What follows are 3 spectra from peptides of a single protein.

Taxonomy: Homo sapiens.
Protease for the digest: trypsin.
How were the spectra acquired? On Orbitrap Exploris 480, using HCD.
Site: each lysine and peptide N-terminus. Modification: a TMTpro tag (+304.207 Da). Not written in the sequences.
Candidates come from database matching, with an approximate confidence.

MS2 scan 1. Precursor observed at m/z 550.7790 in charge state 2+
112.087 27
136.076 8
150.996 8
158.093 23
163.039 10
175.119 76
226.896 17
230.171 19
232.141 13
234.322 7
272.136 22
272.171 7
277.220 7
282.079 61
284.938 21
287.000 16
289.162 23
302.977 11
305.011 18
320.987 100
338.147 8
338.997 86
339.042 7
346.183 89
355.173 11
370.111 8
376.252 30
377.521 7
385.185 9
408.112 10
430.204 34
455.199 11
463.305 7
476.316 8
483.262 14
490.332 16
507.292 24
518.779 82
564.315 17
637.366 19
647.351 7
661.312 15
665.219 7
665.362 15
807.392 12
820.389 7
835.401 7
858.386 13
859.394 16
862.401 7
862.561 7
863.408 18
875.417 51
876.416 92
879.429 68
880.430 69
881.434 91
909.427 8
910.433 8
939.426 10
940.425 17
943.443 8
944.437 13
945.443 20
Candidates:
1. AMGTM[Oxidation]NR | 99%
Interpreted peaks: 112.087 = immonium R-NH3 | 158.093 = y(1)-NH3 | 175.119 = y(1) | 272.136 = y(2)-NH3 | 289.162 = y(2) | 376.252 = b(1) | 507.292 = b(2) | 518.779 = precursor-CH4SO++ | 564.315 = b(3) | 637.366 = a(4) | 647.351 = b(4)-H2O | 661.312 = y(6)-CH4SO | 665.362 = b(4)

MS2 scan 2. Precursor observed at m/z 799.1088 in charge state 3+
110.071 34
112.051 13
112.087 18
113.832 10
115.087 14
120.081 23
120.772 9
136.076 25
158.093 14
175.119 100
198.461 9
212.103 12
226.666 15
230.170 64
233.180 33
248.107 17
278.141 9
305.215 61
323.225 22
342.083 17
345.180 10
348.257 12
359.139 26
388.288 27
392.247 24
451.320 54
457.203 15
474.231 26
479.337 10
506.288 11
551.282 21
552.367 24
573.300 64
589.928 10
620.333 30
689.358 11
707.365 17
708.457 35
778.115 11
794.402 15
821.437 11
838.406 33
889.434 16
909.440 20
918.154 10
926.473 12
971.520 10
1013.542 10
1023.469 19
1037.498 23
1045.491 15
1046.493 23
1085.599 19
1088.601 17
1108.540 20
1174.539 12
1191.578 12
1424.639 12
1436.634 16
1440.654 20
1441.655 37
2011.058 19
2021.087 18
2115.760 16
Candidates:
1. SNNSMAQAM[Oxidation]KGVTK | 99%
Interpreted peaks: 305.215 = whole tag | 392.247 = b(1) | 451.320 = y(1) | 506.288 = b(2) | 552.367 = y(2) | 620.333 = b(3) | 689.358 = b(4)-H2O | 707.365 = b(4) | 708.457 = y(4) | 838.406 = b(5) | 909.440 = b(6) | 1037.498 = b(7) | 1108.540 = b(8) | 1191.578 = b(9)-CH4SO

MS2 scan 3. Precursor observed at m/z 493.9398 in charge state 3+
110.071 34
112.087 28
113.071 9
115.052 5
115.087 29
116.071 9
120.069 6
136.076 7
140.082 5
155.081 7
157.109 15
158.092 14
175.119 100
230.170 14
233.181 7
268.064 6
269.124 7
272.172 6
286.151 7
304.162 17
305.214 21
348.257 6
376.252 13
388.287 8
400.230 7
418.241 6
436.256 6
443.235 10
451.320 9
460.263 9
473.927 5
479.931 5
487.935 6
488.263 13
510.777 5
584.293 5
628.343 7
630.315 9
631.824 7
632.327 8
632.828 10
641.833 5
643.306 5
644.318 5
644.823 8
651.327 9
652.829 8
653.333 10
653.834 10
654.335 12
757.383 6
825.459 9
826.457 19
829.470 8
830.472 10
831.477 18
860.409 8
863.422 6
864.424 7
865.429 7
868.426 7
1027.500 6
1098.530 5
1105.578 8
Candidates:
1. AMRELDRER | 99%
Interpreted peaks: 112.087 = immonium R-NH3 | 157.109 = y(1)-H2O | 158.092 = y(1)-NH3 | 175.119 = y(1) | 286.151 = y(2)-H2O | 304.162 = y(2) | 305.214 = whole tag | 348.257 = a(1) | 376.252 = b(1) | 443.235 = y(3)-NH3 | 460.263 = y(3) | 487.935 = precursor-H2O+++ | 488.263 = precursor-NH3+++ | 510.777 = b(6)++

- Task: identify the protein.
  Charged multivesicular body protein 2a (CHMP2A, O43633).

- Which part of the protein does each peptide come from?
  AMRELDRER (25-33), SNNSMAQAMKGVTK (95-108), AMGTMNR (109-115).

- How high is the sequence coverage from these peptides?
  They cover 14% of the protein, 30 of its 222 residues.